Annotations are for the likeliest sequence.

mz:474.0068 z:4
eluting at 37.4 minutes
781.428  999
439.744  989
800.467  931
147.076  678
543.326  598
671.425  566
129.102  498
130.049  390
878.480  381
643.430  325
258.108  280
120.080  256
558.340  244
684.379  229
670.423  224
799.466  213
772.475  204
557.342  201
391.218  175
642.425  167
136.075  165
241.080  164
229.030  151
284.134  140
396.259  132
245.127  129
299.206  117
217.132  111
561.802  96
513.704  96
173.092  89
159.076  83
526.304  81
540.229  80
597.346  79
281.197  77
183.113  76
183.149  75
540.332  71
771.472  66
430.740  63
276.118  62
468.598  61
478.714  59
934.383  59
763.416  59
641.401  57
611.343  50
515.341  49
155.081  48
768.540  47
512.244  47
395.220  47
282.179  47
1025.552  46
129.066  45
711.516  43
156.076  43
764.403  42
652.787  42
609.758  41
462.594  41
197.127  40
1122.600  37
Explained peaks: none
Match: no peptide assigned
Precursor neutral mass: 1891.998 Da

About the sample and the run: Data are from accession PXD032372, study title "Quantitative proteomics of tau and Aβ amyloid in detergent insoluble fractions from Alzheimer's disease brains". Sample species: Homo sapiens. Recorded for this sample: material: frontal cortex; clinical group: Alzheimer's disease. Protein digestion was performed with Lys-N. Acquired on Orbitrap Eclipse with HCD.